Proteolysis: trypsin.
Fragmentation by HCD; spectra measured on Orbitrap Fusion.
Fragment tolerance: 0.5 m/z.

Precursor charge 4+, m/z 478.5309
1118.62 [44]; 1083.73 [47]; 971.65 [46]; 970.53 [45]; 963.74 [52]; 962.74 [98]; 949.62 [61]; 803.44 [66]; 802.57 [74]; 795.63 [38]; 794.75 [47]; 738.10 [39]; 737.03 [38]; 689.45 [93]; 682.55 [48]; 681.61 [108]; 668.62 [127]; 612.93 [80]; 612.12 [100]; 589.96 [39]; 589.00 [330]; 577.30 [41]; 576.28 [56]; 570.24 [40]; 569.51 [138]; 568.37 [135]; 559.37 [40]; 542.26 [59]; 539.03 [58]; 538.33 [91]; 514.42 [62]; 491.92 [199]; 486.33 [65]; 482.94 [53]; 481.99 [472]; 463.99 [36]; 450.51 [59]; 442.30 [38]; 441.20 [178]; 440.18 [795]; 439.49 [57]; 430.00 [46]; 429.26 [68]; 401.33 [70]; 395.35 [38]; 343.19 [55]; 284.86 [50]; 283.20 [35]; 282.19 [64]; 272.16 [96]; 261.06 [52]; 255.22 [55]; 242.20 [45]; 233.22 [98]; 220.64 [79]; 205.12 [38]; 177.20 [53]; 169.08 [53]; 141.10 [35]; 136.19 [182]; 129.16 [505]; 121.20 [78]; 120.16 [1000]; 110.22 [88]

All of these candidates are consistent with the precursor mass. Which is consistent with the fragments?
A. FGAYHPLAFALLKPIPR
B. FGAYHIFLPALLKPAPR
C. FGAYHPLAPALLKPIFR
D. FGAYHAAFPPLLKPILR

B, sequence FGAYHIFLPALLKPAPR. Totals of matched b and y ions: 14 for A, 24 for B, 11 for C and 14 for D.

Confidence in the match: 99%
Annotation: {"y2+": 272.16, "y3+": 343.19, "y4+": 440.18, "y5+": 568.37, "y6+": 681.61, "y7+": 794.75, "y9+": 962.74, "y9++": 481.99, "y10++": 538.33, "y11++": 612.12, "y12++": 668.62, "y13+++": 491.92, "y16+++": 589.00, "b2+": 205.12, "b5+": 576.28, "b6+": 689.45, "b8+": 949.62, "y2-NH3+": 255.22, "a2+": 177.20, "imm(H)": 110.22, "imm(F)": 120.16, "imm(Y)": 136.19, "y4+ isotope": 441.20, "y6+ isotope": 682.55, "y9+ isotope": 963.74}